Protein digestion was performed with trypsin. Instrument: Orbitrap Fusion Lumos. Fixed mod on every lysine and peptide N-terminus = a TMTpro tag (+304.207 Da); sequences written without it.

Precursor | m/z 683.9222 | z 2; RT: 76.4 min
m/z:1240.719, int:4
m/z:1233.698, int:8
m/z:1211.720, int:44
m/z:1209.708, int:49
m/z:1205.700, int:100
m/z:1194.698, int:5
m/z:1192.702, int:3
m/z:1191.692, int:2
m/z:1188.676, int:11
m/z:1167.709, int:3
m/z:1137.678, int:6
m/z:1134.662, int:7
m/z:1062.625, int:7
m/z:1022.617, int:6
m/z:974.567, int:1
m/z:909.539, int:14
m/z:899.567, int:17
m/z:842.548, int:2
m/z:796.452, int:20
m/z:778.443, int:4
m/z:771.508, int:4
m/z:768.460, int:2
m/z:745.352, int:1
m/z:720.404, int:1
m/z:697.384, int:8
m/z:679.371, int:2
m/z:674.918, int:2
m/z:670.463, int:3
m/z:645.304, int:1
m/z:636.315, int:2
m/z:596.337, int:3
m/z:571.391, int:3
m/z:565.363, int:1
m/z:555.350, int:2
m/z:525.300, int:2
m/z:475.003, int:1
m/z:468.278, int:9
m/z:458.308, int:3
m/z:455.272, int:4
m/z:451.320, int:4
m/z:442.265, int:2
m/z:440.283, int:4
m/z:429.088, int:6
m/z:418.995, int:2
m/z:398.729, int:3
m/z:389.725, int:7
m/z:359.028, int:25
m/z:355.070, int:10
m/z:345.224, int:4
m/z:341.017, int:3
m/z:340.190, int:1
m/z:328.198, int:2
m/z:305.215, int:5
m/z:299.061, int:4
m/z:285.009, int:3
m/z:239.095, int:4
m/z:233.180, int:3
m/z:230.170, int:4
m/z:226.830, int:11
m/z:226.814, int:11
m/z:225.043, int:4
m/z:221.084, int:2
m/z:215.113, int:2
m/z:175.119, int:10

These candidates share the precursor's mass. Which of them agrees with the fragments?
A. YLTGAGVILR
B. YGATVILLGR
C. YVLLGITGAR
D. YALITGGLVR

Option B: YGATVILLGR.

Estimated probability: 0.99
Annotation: {"175.12": "y1", "345.22": "y3", "458.31": "y4", "571.39": "y5", "670.46": "y6", "771.51": "y7", "842.55": "y8", "899.57": "y9", "468.28": "b1", "525.30": "b2", "596.34": "b3", "697.38": "b4", "796.45": "b5", "909.54": "b6", "1022.62": "b7", "215.11": "y2-NH3", "328.20": "y3-NH3", "679.37": "b4-H2O", "778.44": "b5-H2O", "440.28": "a1", "768.46": "a5", "674.92": "prec-H2O^2", "305.22": "tag ion"}